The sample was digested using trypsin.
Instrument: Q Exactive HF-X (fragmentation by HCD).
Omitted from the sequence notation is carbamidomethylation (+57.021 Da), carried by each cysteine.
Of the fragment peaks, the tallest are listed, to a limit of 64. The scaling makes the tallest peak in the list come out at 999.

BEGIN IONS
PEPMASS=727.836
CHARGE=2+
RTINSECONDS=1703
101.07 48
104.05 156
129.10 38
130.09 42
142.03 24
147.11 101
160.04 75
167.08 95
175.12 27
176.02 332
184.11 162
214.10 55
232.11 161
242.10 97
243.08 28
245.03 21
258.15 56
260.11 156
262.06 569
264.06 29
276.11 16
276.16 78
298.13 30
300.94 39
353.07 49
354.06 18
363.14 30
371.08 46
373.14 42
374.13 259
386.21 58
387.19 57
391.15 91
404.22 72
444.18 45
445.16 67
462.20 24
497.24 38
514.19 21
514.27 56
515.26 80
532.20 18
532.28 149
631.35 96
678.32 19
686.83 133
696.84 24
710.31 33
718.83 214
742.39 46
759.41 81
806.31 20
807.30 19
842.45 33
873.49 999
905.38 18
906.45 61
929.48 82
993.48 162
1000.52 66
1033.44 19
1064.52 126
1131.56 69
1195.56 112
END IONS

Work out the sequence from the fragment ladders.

Precursor at m/z 727.836 and 2+, hence neutral mass 1453.657 Da.

y ladder as read from the C-terminus, with water plus a proton (19.018) as the base:
y1 147.11: +128.09 = K
y2 276.16: +129.05 = E
y3 404.22: +128.06 = Q
y4 532.28: +128.06 = Q
y5 631.35: +99.07 = V
y6 759.41: +128.06 = Q
y7 906.45: +147.04 = M(+15.99)
y8 993.48: +87.03 = S
y9 1064.52: +71.04 = A
y10 1195.56: +131.04 = M
Spacing between the final y ion and MH+: 259.10 = maybe C(+57.02) + V, or M + Q; order not shown

Reading from the N-terminal end, the b series starts at a proton (1.007):
b2 260.11: +259.10 = maybe C(+57.02) + V, or M + Q; order not shown
b3 391.15: +131.04 = M

These steps get as far as [259.10 Da]MASM[Oxidation]QVQQEK, leaving the gaps open.

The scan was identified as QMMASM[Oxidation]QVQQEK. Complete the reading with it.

QM weighs 259.099, for the gap of 259.10.
Calculated mass 1453.636 Da; observed 1453.657 Da.

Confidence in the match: 99%
Matched peaks: 101.07 a1 | 104.05 Imm-M | 129.10 y1-H2O | 130.09 y1-NH3 | 147.11 y1 | 232.11 a2 | 242.10 b2-H2O | 243.08 b2-NH3 | 258.15 y2-H2O | 260.11 b2 | 276.11 internal M[Oxidation]Q | 276.16 y2 | 363.14 internal SM[Oxidation]Q | 373.14 b3-H2O | 374.13 b3-NH3 | 386.21 y3-H2O | 387.19 y3-NH3 | 391.15 b3 | 404.22 y3 | 444.18 b4-H2O | 445.16 b4-NH3 | 497.24 y8 2+ | 514.27 y4-H2O | 515.26 y4-NH3 | 532.20 b5-NH3 | 532.28 y4 | 631.35 y5 | 718.83 precursor-H2O 2+ | 759.41 y6 | 806.31 b7-H2O | 807.30 b7-NH3 | 842.45 y7-CH4SO | 905.38 b8-H2O | 906.45 y7 | 929.48 y8-CH4SO | 993.48 y8 | 1000.52 y9-CH4SO | 1033.44 b9-H2O | 1064.52 y9 | 1131.56 y10-CH4SO | 1195.56 y10